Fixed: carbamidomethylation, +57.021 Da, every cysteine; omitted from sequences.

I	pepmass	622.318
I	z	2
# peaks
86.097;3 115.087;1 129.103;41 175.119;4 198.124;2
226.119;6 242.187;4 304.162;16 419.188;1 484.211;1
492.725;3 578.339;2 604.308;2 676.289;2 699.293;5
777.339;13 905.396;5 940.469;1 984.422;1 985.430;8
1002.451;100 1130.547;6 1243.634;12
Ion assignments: y1 +R (175.119), y2 +E (304.162), y3 +D (419.188), y5 +QE (676.289), y6 +T (777.339), y7 +Q (905.396), y8 +P (1002.451), y9 +K (1130.547), b2 +LK (242.187), b8 (940.469), y8-NH3 (985.430), y8-H2O++ (492.725), prec (1243.634), int. PQ-CO (198.124), int. PQ (226.119), int. PQTQED (699.293), L/I immonium (86.097)
Call: LKPQTQEDER (prob. 0.99)
Mods: none
Calculated mass: 1242.6204 Da
Share of listed intensity explained: 80%
Protein: UDP-N-acetylmuramate--L-alanine ligase (murC, A0A7H8U970)
Protein positions: 480-489
Taxon: Enterobacter cloacae
Neutral mass: 1242.621 Da
Residues the ladder does not order: Q6-E7

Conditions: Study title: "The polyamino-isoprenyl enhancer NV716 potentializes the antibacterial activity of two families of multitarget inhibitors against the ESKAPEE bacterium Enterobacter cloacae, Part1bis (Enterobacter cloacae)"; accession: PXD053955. Sample organism: Enterobacter cloacae. Sample details: strain: ATCC 23355; material: cell lysate; extract: streptavidin enrichment of click-labelled proteins. Proteins were proteolysed with trypsin. Instrument | Q Exactive Plus. Note that fragments of known charge are reported as if singly charged.